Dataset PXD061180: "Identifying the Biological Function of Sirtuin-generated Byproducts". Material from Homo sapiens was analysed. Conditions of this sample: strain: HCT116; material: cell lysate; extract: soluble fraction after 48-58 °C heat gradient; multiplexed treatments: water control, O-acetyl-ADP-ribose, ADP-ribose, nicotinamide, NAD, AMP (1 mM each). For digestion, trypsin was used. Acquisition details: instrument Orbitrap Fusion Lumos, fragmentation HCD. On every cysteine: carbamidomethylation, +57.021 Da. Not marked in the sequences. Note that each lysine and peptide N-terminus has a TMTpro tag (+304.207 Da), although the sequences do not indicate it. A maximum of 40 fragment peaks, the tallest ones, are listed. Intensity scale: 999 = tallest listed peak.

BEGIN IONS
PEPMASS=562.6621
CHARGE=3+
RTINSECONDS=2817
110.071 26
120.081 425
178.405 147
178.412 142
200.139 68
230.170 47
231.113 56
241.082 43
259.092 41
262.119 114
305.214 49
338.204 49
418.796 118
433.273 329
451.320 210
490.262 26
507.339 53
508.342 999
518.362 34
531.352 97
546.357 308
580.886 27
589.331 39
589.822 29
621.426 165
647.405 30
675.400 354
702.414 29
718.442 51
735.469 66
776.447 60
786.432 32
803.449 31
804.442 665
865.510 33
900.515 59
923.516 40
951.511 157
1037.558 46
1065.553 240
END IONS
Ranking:
  QIEEFNIGK (prob. 0.99)
PTMs: only the fixed ones
Elemental formula: C64[13C]14H126N14[15N]4O22
Bond coverage: 8 of 8
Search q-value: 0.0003
Protein: Small ribosomal subunit protein uS9m (MRPS9, P82933)
Residues: 77-85
Interpreted peaks: 120.08 [Imm-F], 241.08 [int(EE-18)], 259.09 [int(EE)], 262.12 [int(FN)], 305.21 [intact tag], 433.27 [b1], 451.32 [y1], 508.34 [y2], 518.36 [a2], 546.36 [b2], 621.43 [y3], 647.41 [a3], 675.40 [b3], 718.44 [y4-17], 735.47 [y4], 776.45 [a4], 786.43 [b4-18], 804.44 [b4], 865.51 [y5-17], 923.52 [a5], 951.51 [b5], 1037.56 [a6], 1065.55 [b6]